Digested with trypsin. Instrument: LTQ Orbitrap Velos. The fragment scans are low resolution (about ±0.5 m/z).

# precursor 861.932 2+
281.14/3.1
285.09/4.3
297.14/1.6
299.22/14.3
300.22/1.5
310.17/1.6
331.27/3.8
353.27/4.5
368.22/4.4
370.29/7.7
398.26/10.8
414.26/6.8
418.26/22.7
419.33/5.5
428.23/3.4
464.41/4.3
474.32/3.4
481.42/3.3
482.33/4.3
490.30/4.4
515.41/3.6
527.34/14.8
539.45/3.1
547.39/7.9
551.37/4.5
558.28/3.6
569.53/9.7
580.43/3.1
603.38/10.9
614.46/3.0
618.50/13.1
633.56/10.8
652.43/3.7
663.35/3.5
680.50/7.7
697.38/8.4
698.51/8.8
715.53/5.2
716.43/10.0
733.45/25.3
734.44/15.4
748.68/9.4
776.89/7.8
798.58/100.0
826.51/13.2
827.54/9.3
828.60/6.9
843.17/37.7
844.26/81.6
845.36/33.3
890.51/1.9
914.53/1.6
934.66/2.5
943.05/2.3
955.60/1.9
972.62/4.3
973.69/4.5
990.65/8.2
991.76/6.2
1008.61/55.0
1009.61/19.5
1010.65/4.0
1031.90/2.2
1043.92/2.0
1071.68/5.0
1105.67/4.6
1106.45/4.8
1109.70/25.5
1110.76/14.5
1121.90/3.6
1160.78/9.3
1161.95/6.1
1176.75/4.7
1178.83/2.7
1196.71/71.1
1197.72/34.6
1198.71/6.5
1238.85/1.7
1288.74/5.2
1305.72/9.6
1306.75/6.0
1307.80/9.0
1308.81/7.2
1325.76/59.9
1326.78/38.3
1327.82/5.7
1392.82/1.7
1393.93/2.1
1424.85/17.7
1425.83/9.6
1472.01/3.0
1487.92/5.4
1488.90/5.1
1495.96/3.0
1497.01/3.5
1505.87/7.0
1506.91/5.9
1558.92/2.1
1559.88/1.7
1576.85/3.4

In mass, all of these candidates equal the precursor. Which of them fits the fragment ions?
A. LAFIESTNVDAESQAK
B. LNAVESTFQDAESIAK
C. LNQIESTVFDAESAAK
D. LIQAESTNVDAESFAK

It is B, LNAVESTFQDAESIAK.

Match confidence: secure
Ions assigned: [(331.27, "y3"), (418.26, "y4"), (547.39, "y5"), (618.50, "y6"), (733.45, "y7"), (1008.61, "y9"), (1109.70, "y10"), (1196.71, "y11"), (1325.76, "y12"), (1424.85, "y13"), (1495.96, "y14"), (748.68, "y14(2+)"), (299.22, "b3"), (398.26, "b4"), (527.34, "b5"), (614.46, "b6"), (990.65, "b9"), (1105.67, "b10"), (1176.75, "b11"), (1305.72, "b12"), (1392.82, "b13"), (1505.87, "b14"), (1576.85, "b15"), (716.43, "y7-NH3"), (1307.80, "y12-H2O"), (281.14, "b3-H2O"), (697.38, "b7-H2O"), (698.51, "b7-NH3"), (972.62, "b9-H2O"), (973.69, "b9-NH3"), (1288.74, "b12-NH3"), (1487.92, "b14-H2O"), (1558.92, "b15-H2O"), (370.29, "a4"), (419.33, "y4 13C"), (734.44, "y7 13C"), (991.76, "b9 13C"), (1009.61, "y9 13C"), (1110.76, "y10 13C"), (1197.72, "y11 13C"), (1306.75, "b12 13C"), (1326.78, "y12 13C"), (1425.83, "y13 13C"), (1497.01, "y14 13C"), (1506.91, "b14 13C")]